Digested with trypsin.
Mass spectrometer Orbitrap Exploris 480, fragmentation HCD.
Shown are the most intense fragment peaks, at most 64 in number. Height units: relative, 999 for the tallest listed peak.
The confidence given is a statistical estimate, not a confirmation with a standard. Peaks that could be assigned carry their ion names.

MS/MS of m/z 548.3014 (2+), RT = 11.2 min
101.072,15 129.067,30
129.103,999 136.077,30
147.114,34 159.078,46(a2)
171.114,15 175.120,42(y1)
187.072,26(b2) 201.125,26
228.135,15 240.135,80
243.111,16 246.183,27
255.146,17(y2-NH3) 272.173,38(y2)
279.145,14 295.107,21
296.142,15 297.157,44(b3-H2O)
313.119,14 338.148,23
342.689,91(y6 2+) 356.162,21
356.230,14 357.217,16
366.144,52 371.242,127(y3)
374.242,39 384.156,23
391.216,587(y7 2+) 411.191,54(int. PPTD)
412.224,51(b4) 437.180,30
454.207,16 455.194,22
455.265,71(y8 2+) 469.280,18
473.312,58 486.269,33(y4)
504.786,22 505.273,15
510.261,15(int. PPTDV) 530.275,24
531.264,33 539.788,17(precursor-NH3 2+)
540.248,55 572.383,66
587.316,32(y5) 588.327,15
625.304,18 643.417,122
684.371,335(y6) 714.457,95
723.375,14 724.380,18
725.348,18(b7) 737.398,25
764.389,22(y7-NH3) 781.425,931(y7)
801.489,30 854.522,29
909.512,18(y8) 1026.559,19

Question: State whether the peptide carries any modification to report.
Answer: No, there is none to report.

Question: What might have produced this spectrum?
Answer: GEKPPTDVPR
Estimated confidence: probable

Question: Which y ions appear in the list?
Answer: y1, y2, y3, y4, y5, y6, y7 and y8.

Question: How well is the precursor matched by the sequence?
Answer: Compared with the calculated m/z (548.2933), the error amounts to +14.8 ppm.

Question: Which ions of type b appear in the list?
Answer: b2, b4 and b7.

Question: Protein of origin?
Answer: Glycosyl transferase (C3Y92_01140, A0A4P6HHF6, Solidesulfovibrio carbinolicus), residues 268 to 277.